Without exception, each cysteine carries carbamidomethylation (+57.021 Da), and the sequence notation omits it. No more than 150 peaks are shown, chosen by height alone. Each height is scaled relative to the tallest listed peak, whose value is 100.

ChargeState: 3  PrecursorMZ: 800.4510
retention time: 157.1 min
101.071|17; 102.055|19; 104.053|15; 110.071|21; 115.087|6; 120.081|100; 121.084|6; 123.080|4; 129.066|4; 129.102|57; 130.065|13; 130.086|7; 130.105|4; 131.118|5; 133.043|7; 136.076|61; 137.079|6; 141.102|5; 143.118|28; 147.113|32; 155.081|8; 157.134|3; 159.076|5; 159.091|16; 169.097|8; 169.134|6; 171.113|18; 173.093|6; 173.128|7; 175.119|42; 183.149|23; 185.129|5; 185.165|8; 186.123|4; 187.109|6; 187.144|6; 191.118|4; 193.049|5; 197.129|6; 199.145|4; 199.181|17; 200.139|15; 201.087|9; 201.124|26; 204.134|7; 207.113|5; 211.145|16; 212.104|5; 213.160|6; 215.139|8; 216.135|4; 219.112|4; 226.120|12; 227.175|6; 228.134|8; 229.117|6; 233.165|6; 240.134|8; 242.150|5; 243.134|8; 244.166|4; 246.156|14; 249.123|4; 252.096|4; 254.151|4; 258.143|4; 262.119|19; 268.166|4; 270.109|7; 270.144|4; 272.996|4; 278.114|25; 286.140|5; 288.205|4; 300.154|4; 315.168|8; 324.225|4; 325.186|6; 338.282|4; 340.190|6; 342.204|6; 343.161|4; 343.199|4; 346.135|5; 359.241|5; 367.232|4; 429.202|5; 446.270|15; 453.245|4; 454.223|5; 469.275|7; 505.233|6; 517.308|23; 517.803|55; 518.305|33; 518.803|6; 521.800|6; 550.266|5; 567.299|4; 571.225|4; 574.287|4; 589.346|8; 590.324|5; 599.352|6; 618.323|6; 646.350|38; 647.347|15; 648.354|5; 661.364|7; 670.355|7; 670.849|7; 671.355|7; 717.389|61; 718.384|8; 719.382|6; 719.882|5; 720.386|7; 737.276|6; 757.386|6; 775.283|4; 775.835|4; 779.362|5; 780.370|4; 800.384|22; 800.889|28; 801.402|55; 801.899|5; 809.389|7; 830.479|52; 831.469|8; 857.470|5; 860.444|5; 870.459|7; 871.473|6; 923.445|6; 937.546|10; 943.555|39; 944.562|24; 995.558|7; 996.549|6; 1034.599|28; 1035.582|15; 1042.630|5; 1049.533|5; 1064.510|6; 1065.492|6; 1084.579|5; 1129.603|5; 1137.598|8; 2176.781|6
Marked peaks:
  175.119 y1 +R
  246.156 y2 +A
  359.241 y3 +L
  446.270 y4 +S
  517.308 y5 +A
  646.350 y6 +E
  717.389 y7 +A
  830.479 y8 +L
  943.555 y9 +L
  1042.630 y10 +V
  278.114 b2 +YN
  505.233 b4 +LN
  618.323 b5 +I
  315.168 y6-NH3++
  996.549 y19-NH3++
  670.355 b12-H2O++
  720.386 b13-NH3++
  240.134 internal ASV-H2O
  258.143 internal ASV
  325.186 internal NPI
  343.199 internal ASLA
  102.055 immonium E
  136.076 immonium Y
  137.079 immonium Y isotope
  647.347 y6 isotope
  648.354 y6 2nd isotope
  944.562 y9 isotope
Top candidate: YNLNIKNPIEASVLLAEASLAR (confident, 99%)
Modified residues: none | Calculated mass: 2398.3220 Da | Precursor mass error: +3.8 ppm | Matched intensity: 29% | Species: Homo sapiens | Measured neutral mass: 2398.331 Da
Likely interfering peptide: LVGGADLMLPGLVMPPAGLPQVQK (3+, m/z 801.12): y1 147.113, b2 213.160, y5 599.352, b8 757.386, y9 937.546, y10 1034.599

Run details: Sample organism: Homo sapiens. Experimental condition: strain: primary erythroid progenitor (CFU-E) cells; material: whole cell lysate; clinical group: healthy donor; treatment: unstimulated, growth factor deprived; method: label-free LC-MS/MS, Q Exactive. The digest was prepared with trypsin. Dissociation method: HCD.